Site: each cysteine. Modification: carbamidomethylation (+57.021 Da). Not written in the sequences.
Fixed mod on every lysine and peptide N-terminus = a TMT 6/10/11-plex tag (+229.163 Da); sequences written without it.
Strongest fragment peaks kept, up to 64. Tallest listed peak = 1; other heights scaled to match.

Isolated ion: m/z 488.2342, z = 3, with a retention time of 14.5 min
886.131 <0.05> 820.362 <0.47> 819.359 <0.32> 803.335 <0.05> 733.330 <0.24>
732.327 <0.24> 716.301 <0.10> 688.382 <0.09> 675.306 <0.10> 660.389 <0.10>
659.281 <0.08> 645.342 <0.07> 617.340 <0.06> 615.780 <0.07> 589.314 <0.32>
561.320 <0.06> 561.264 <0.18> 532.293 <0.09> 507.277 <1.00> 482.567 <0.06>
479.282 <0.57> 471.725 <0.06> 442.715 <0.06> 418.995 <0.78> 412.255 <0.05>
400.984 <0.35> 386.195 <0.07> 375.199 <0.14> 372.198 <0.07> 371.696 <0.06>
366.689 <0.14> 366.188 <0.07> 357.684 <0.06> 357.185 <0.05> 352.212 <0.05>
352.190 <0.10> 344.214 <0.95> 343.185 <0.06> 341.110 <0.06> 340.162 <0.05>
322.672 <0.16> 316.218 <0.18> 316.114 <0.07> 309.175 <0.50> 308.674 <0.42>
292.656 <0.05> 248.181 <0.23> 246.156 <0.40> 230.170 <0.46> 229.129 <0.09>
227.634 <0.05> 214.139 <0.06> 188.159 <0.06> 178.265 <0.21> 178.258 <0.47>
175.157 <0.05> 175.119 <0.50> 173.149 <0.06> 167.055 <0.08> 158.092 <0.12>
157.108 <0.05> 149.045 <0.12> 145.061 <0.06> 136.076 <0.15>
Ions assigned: y1 175.119; y2 246.156; y3 375.199; y5 561.264; y6 675.306; y7 732.327; y8 819.359; b1 344.214; b2 507.277; b3 2+ 322.672; b4 2+ 366.188; y1-H2O 157.108; y1-NH3 158.092; y2-NH3 229.129; y3-H2O 357.185; b6-H2O 2+ 442.715; a1 316.218; a2 479.282; internal SG 145.061; internal GEE 316.114; Imm-Y 136.076; cleaved tag 230.170
First choice: NYHSGNGEEAR
Reliability: 99%
Close rivals: none in contention
Elemental formula: C57[13C]4H92N19[15N]O22 | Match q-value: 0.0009 | Stretches of unproven order: G7-E8

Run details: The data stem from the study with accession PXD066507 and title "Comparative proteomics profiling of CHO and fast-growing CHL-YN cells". Source species: Cricetulus griseus. Digestion: trypsin. Mass spectrometer Orbitrap Fusion Lumos, fragmentation HCD.